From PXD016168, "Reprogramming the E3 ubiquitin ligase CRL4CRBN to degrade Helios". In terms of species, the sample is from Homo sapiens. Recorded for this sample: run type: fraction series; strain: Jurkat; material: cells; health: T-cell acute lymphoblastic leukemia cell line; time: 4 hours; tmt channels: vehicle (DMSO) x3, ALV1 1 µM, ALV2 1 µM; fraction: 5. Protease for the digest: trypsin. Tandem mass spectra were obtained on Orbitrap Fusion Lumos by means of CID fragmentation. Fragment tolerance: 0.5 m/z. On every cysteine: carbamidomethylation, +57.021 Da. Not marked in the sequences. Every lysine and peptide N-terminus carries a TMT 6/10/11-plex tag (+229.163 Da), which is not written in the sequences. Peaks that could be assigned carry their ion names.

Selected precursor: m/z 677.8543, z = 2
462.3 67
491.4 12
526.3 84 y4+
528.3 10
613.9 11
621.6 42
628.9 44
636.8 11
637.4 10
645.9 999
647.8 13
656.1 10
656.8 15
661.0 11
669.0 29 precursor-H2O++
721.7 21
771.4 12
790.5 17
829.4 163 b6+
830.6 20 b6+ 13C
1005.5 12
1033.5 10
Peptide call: GQISVDGFM[Oxidation]R (prob. 0.90)
Modified residues: oxidation on M9
Chemical formula: C55[13C]4H96N15[15N]O18S
Error: +2.0 ppm
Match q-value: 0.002
Protein: 1-phosphatidylinositol 4,5-bisphosphate phosphodiesterase beta-1 (PLCB1, Q9NQ66)
Position in protein: 288-297
Precursor neutral mass: 1353.694 Da
Order taken from the database: G1-D6, G7-R10